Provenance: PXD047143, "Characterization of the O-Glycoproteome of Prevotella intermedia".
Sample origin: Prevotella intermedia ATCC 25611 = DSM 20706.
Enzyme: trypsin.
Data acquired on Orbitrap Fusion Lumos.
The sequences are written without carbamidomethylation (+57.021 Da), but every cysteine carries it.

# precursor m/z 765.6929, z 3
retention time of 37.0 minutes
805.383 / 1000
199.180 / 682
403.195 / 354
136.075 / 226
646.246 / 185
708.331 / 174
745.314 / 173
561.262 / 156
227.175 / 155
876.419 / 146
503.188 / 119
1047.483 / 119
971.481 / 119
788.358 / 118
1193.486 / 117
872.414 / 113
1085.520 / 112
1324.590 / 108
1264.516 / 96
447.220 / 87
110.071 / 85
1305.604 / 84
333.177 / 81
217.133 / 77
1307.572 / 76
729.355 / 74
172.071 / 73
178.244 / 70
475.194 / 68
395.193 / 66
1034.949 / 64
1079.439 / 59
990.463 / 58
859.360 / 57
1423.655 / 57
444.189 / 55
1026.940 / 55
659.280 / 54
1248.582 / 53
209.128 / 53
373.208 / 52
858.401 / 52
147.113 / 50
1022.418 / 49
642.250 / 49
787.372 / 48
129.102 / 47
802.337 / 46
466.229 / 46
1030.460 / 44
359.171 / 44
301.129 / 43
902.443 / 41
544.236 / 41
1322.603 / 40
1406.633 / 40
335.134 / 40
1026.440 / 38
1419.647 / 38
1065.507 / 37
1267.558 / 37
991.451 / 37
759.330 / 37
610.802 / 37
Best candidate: LISDYHE[Methyl]VGGYGNAPFNNGEK - 90%
Modified residues: methylation on E7 | Matched intensity: 78% | Taxon: Prevotella intermedia | Measured neutral mass: 2294.057 Da
Assignments: 805.38 is y(7), 199.18 is a(2), 403.20 is y(7)(2+), 136.08 is imm Y, 708.33 is y(6), 561.26 is y(5), 227.18 is b(2), 876.42 is y(8), 503.19 is int SDYH, 1047.48 is y(10), 971.48 is b(8), 788.36 is y(7)-17, 872.41 is b(7), 1085.52 is b(10), 1324.59 is y(13), 447.22 is y(4), 110.07 is imm H, 1305.60 is b(12), 333.18 is y(3), 1307.57 is y(13)-17, 729.36 is b(6), 172.07 is int GN, 1034.95 is y(19)(2+), 990.46 is y(9), 1423.66 is y(14), 444.19 is int YHE[Methyl], 1026.94 is y(19)-17(2+) iso1, 659.28 is int PFNNGE, 1248.58 is b(11), 858.40 is y(8)-18, 147.11 is y(1), 787.37 is y(7)-18, 129.10 is y(1)-18, 1030.46 is y(10)-17, 359.17 is int PFN, 301.13 is int YH, 544.24 is y(5)-17, 1406.63 is y(14)-17, 335.13 is int YGN, 1026.44 is y(19)-17(2+), 1419.65 is b(13), 1267.56 is y(12)